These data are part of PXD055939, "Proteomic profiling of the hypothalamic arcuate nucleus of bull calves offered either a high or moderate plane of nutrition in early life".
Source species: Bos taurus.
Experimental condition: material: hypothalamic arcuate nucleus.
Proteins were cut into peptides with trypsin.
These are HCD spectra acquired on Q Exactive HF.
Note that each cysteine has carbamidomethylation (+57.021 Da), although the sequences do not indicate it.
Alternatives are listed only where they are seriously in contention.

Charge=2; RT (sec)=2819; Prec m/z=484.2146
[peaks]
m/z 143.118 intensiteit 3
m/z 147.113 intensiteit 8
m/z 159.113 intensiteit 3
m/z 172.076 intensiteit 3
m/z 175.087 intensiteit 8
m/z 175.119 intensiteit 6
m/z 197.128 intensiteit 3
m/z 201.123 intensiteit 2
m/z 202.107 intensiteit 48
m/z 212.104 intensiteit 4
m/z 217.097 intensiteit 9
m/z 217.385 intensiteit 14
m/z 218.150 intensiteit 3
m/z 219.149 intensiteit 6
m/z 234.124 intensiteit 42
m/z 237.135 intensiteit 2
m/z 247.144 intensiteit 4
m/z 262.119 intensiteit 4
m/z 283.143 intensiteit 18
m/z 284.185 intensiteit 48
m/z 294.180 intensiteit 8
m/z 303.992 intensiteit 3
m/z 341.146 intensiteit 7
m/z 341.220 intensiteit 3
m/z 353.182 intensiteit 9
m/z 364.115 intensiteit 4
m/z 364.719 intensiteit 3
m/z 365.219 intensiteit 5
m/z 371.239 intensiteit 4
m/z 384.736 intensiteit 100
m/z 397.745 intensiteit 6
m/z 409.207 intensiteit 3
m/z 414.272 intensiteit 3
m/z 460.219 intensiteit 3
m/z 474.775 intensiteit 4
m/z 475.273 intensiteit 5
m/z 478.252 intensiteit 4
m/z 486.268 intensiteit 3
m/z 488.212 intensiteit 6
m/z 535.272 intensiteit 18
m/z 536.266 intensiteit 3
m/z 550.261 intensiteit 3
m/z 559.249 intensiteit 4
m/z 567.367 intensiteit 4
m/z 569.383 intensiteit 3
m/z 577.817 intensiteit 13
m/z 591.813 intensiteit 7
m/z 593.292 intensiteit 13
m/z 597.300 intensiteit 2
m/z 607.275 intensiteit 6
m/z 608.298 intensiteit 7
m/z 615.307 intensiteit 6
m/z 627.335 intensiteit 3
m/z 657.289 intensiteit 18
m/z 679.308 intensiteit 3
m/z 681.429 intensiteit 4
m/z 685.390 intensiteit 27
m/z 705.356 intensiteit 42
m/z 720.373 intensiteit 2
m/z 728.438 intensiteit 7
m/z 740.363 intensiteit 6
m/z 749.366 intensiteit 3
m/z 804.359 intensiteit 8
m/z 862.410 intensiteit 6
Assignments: 147.113 y1, 294.180 y2, 409.207 y3, 657.289 y5, 804.359 y6, 593.292 y5-CH4SO, 740.363 y6-CH4SO, 283.143 a2
Possible identities:
  YFTM[Oxidation]DFK (fairly high, 90%)
Modified residues: oxidation on M4
Calculated mass: 966.4157 Da
Matched intensity: 13%
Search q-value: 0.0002
From protein: Pituitary adenylate cyclase-activating polypeptide type I receptor (ADCYAP1R1, Q29627)
Position in protein: 468-474
Species: Bos taurus
Stretches of unproven order: T3-M4